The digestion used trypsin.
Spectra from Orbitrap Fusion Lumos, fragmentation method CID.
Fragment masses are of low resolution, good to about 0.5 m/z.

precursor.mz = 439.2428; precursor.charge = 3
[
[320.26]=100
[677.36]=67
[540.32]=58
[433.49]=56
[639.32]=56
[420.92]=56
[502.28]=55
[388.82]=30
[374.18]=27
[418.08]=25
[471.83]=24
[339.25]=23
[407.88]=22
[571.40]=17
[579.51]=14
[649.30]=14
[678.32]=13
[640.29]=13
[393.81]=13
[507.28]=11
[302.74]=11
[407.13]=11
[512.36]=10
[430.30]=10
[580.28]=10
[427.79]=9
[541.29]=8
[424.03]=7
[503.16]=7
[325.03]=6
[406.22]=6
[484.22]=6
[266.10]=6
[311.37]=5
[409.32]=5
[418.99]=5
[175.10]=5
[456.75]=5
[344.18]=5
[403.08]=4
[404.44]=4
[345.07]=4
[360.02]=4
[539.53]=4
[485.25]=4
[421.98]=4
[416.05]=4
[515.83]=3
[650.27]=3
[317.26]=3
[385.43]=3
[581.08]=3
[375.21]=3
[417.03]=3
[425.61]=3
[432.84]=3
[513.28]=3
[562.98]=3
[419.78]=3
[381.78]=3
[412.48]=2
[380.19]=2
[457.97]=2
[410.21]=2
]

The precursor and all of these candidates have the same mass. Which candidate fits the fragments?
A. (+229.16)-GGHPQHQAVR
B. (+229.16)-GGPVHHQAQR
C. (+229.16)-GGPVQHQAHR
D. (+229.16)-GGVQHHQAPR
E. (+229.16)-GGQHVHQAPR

(+229.16)-GGPVHHQAQR (B). Matching the b and y ions to the spectrum gives 6 for A, 15 for B, 8 for C, 3 for D and 4 for E.

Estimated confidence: secure, 99%
Annotated peaks:
- 175.10: y1
- 374.18: y3
- 502.28: y4
- 639.32: y5
- 320.26: y5++
- 388.82: y6++
- 344.18: b2
- 540.32: b4
- 677.36: b5
- 339.25: b5++
- 407.88: b6++
- 471.83: b7++
- 507.28: b8++
- 571.40: b9++
- 484.22: y4-H2O
- 512.36: a4
- 433.49: p-H2O+++
- 375.21: y3 isotope
- 503.16: y4 isotope
- 541.29: b4 isotope
- 640.29: y5 isotope
- 678.32: b5 isotope